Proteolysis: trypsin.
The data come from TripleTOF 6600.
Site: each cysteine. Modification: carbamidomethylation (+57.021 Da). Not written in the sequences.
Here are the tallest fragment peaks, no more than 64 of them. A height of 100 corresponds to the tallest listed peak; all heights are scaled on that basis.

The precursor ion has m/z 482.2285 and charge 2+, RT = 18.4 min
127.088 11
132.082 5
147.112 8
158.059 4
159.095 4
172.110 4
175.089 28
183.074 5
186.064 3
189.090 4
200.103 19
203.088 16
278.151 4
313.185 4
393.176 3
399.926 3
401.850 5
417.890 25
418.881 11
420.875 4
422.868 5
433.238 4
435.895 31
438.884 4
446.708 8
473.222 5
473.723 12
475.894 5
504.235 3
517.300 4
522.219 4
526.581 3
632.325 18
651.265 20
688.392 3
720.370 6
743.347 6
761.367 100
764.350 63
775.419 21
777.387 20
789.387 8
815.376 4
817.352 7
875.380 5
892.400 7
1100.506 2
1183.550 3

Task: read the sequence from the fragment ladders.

Precursor at m/z 482.2285 and 2+, hence neutral mass 962.442 Da.

y ions in order from the C-terminus, measured from water plus a proton (19.018):
y1 147.112: +128.094 = K
y2 278.151: +131.039 = M
y3 393.176: +115.025 = D
y4 522.219: +129.043 = E
y5 651.265: +129.046 = E
y6 764.350: +113.085 = L/I
y7 892.400: +128.050 = Q
From: last y ion; to: whole peptide (MH+); difference: 71.05 = A

From a start of one proton (1.007), the b ions read from the N-terminal end:
b2 200.103: +199.096 = maybe A + Q; order not shown
b3 313.185: +113.082 = L/I
b 817.352: +504.167 = an unread stretch
Last b -> MH+ - H2O (whole peptide): 128.09 = K

Answer: the peptide is AQLEEDMK, with calculated mass 962.438 Da. These steps cannot tell L from I.

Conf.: 99%
Peaks accounted for:
y(1) 147.112
a(2) 172.110
b(2)-17 183.074
b(2) 200.103
y(2) 278.151
b(3) 313.185
y(3) 393.176
y(7)^2 446.708
p-18^2 473.222
y(4) 522.219
y(5) 651.265
y(6) 764.350
b(7) 817.352
y(7)-17 875.380
y(7) 892.400